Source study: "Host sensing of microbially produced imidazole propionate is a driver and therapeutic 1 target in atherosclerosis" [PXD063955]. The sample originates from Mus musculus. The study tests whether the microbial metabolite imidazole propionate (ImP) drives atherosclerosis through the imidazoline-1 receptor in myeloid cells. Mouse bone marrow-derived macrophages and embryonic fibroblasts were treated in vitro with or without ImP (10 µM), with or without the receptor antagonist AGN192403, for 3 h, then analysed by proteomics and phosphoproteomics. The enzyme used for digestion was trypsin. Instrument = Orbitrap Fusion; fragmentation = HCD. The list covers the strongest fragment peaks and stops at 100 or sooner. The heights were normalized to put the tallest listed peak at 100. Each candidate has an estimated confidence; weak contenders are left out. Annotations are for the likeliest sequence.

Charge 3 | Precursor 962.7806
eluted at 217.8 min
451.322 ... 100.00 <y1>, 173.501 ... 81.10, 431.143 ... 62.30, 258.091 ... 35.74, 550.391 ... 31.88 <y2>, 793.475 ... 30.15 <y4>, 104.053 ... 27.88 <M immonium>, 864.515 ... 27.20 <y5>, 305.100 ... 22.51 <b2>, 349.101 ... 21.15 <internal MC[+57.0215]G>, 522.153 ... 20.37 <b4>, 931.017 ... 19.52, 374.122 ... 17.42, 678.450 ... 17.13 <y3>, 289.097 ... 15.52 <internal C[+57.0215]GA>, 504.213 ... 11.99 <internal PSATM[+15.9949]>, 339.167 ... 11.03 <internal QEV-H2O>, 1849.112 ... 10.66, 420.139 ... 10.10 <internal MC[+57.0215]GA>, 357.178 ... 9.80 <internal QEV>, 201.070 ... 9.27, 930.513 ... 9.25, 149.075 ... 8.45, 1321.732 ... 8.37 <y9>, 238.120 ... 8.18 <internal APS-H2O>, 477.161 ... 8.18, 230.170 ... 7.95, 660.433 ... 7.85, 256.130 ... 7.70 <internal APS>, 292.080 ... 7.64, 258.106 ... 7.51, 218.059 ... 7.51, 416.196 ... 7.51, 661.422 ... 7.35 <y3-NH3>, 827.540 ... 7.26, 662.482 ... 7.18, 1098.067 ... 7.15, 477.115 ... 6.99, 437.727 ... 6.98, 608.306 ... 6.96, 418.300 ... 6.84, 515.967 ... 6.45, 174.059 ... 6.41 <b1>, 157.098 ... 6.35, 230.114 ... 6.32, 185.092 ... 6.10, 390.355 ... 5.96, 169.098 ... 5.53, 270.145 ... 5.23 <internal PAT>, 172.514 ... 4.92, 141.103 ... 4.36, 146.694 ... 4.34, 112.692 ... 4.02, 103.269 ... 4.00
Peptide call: [+42.0106]-MMC[+57.0215]GAPSATM[+15.9949]PATAETQEVADQVK[+304.2071] (confidence 90%)
PTMs: acetylation on the N-terminus, carbamidomethylation on C3, oxidation on M10 and a TMTpro tag on K24
Calculated mass: 2885.3240 Da
Mass error: -1.4 ppm
Matched intensity: 49%
Backbone bonds with an ion: 9 of 23
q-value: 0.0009
Organism: Mus musculus
Neutral mass: 2885.320 Da
Residues the ladder does not order: C3-G4, A5-E15, T16-V19